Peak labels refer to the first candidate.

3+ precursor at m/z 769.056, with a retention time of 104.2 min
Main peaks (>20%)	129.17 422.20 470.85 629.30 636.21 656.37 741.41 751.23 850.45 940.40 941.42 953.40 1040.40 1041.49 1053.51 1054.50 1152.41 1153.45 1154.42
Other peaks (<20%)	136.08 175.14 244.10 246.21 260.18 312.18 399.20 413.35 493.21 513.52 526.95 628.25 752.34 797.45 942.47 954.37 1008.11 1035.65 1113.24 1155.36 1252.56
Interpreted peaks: 175.14 is y1; 246.21 is y2; 413.35 is b9++; 470.85 is b10++; 629.30 is b7; 636.21 is y5; 751.23 is y6; 797.45 is a9; 850.45 is y7; 940.40 is b10; 941.42 is b10 13C; 953.40 is y8; 954.37 is y8 13C; 1040.40 is y9; 1041.49 is y9 13C; 1053.51 is b11; 1054.50 is b11 13C; 1153.45 is y10; 1154.42 is y10 13C; 1252.56 is y11
Assignment: GGLKEGSPVDLVLSCVDNFEAR
Probability: 0.99
Not ruled out: none close
Mods: none | Molecular formula: C99H161N27O34S | Backbone bonds with an ion: 12 of 21 | Protein match: Ubiquitin-like modifier-activating enzyme 5 (uba5, Q3KQ23) | Protein positions: 161-182 | Organism: Xenopus laevis | Observed mass: 2304.146 Da

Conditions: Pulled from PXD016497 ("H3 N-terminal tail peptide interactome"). Sample source (organism): Xenopus laevis. Recorded for this sample: material: egg extract; extract: biotinylated H3.3 N-terminal tail peptide pull-down, streptavidin beads. Enzyme: trypsin. Fragment spectra were generated by HCD and measured on Orbitrap Fusion. Fragment masses are of low resolution, good to about 0.5 m/z.